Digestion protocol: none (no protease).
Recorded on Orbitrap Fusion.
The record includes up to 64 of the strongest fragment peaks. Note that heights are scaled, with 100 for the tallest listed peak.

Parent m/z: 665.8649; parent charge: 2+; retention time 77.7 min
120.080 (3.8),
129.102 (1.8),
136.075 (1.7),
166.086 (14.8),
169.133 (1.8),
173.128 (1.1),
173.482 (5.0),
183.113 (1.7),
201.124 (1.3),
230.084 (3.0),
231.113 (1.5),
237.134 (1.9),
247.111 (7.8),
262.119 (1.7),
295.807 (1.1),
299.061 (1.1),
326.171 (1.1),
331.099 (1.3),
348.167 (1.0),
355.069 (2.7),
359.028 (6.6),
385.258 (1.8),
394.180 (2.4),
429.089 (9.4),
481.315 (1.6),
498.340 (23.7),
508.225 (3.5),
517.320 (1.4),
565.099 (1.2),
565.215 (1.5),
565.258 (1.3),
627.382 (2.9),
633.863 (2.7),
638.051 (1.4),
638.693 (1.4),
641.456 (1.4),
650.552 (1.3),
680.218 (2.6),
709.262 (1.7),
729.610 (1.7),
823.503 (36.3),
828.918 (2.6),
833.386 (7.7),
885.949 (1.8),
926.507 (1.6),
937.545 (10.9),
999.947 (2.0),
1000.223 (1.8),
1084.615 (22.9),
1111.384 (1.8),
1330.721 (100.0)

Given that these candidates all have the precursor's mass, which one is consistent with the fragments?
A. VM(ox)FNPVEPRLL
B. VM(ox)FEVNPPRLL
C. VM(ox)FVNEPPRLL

A
Matched b and y ions per candidate: 9 for A, 6 for B and 6 for C.

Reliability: almost certain
Assigned peaks: 498.34 y4 | 627.38 y5 | 823.50 y7 | 937.55 y8 | 1084.62 y9 | 247.11 b2 | 394.18 b3 | 508.23 b4 | 833.39 b7 | 481.32 y4-NH3 | 183.11 b2-CH4SO | 633.86 precursor-CH4SO 2+ | 1330.72 precursor | 326.17 PVE internal | 120.08 imm. F